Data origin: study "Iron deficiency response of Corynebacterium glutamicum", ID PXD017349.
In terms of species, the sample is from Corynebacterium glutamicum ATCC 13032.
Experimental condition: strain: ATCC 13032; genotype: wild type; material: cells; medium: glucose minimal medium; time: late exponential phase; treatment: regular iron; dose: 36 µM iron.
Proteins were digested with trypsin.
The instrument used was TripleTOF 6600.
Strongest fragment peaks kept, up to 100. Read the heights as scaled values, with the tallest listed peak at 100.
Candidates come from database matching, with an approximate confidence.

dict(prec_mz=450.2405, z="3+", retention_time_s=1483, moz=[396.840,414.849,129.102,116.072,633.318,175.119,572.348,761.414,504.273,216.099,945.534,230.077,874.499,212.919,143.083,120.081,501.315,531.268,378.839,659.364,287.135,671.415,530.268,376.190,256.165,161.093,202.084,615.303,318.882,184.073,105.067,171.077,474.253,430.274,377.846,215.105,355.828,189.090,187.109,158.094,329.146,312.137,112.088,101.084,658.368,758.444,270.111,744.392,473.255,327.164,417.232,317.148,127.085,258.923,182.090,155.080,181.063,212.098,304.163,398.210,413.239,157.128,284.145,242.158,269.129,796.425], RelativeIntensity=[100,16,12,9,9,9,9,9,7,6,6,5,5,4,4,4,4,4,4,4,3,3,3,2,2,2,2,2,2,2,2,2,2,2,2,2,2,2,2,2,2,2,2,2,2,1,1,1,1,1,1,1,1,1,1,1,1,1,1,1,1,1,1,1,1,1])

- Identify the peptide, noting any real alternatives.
  STSQALKESLER
How sure: 0.99

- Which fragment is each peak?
  112.088	imm. R-NH3
158.094	y1-NH3
161.093	a2
171.077	b2-H2O
175.119	y1
189.090	b2
287.135	y2-NH3
304.163	y2
504.273	y4
615.303	y5-H2O
633.318	y5
744.392	y6-NH3
761.414	y6
874.499	y7
945.534	y8

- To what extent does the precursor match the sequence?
  +0.2 ppm, based on a calculated m/z of 450.2404.

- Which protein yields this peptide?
  Uncharacterized protein (cgR_6148, A0AB72VFA4), residues 63 to 74.

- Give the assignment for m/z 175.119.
  m/z 175.119 represents y1, namely the last residue (R), charge 1+.